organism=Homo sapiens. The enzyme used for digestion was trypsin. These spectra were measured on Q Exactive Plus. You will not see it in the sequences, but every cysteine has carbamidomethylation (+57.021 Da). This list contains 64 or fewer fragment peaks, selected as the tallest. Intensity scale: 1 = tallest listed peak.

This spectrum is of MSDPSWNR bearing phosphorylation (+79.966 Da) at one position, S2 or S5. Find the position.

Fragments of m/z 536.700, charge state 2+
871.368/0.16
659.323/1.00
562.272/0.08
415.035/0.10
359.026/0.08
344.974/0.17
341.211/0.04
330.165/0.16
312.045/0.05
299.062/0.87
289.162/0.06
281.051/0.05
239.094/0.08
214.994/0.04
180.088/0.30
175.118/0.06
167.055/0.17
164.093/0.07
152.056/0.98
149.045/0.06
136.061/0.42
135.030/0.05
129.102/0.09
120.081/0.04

The site of modification is S2; the peptide is MS(ph)DPSWNR. A fit to y5^2 at 330.165, y4 at 562.272 and y5 at 659.323 is obtained with S2 and not with S5.

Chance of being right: 99%
Assignments: 175.118 [y1]; 289.162 [y2]; 330.165 [y5^2]; 562.272 [y4]; 659.323 [y5]